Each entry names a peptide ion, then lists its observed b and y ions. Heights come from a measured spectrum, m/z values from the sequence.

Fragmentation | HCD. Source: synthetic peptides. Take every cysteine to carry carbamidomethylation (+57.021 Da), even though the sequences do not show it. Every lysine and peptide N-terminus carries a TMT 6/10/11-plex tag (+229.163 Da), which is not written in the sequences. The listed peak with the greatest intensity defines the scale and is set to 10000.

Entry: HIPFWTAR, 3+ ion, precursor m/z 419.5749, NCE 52
175.119	4299 (y1)
184.118	600 (b1^2)
246.156	900 (y2)
347.204	1100 (y3)
367.229	10000 (b1)
480.313	800 (b2)
533.283	700 (y4)
680.352	300 (y5)

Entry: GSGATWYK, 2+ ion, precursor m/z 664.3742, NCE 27
287.192	3845 (b1)
374.224	2615 (b2)
376.276	10000 (y1)
431.245	2153 (b3)
502.282	3845 (b4)
539.339	8154 (y2)
603.330	4460 (b5)
725.418	5078 (y3)
789.409	5537 (b6)
826.466	4614 (y4)
952.473	3691 (b7)
954.525	2461 (y6)
1041.557	1538 (y7)

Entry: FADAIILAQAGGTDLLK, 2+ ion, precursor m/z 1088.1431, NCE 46
376.276	2100 (y1)
377.239	2100 (b1)
448.276	1000 (b2)
489.360	800 (y2)
563.303	10000 (b3)
602.444	700 (y3)
634.340	5000 (b4)
717.471	100 (y4)
747.424	2500 (b5)
860.508	900 (b6)
932.561	100 (y7)
973.592	300 (b7)

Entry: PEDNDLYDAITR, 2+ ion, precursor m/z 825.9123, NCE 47
175.119	7900 (y1)
276.167	1801 (y2)
327.223	100 (b1)
389.251	800 (y3)
426.235	100 (y7^2)
456.266	1899 (b2)
460.288	10000 (y4)
571.292	3301 (b3)
575.315	600 (y5)
685.335	1000 (b4)
738.378	200 (y6)
800.362	7402 (b5)
851.462	1700 (y7)
913.446	1500 (b6)
1076.510	200 (b7)
1080.532	400 (y9)
1191.537	800 (b8)
1195.559	100 (y10)